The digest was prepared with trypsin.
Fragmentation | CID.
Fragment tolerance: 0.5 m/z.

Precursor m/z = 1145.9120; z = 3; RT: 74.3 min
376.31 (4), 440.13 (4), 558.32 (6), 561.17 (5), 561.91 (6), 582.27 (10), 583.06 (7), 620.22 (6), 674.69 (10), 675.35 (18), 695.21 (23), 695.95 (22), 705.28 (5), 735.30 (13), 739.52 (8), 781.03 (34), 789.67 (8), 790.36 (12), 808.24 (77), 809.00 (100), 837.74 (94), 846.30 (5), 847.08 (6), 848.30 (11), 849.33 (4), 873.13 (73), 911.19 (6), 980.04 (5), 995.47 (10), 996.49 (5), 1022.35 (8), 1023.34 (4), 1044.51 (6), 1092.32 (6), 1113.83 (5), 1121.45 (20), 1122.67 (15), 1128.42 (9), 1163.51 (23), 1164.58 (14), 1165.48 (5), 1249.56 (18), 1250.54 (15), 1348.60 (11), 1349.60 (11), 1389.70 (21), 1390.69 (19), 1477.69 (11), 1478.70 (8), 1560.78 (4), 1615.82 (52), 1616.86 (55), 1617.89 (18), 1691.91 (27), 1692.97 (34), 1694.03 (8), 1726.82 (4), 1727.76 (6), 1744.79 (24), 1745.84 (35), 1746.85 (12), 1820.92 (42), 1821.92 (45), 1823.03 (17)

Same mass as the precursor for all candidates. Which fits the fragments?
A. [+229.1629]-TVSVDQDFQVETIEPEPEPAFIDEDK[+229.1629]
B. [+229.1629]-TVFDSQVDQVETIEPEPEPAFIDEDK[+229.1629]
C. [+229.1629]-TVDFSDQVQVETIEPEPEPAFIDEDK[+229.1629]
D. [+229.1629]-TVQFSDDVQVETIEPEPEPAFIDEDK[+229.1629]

Which one? D, [+229.1629]-TVQFSDDVQVETIEPEPEPAFIDEDK[+229.1629]. In terms of matched b and y ions, the counts are 21 for A, 21 for B, 22 for C and 24 for D.

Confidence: 99%
Peak labels: 376.31 y1+ | 558.32 b3+ | 582.27 y8++ | 620.22 y3+ | 695.21 y10++ | 705.28 b4+ | 735.30 y4+ | 739.52 b11++ | 808.24 y12++ | 837.74 b13-H2O++ | 846.30 b13++ | 848.30 y5+ | 849.33 y5+ 13C | 873.13 y13++ | 911.19 b14++ | 980.04 y15++ | 995.47 y6+ | 996.49 y6+ 13C | 1022.35 b7+ | 1023.34 b7+ 13C | 1044.51 y16++ | 1121.45 b8+ | 1163.51 y8+ | 1164.58 y8+ 13C | 1249.56 b9+ | 1250.54 b9+ 13C | 1348.60 b10+ | 1349.60 b10+ 13C | 1389.70 y10+ | 1390.69 y10+ 13C | 1477.69 b11+ | 1478.70 b11+ 13C | 1560.78 b12-H2O+ | 1615.82 y12+ | 1616.86 y12+ 13C | 1691.91 b13+ | 1692.97 b13+ 13C | 1726.82 y13-H2O+ | 1727.76 y13-NH3+ | 1744.79 y13+ | 1820.92 b14+ | 1821.92 b14+ 13C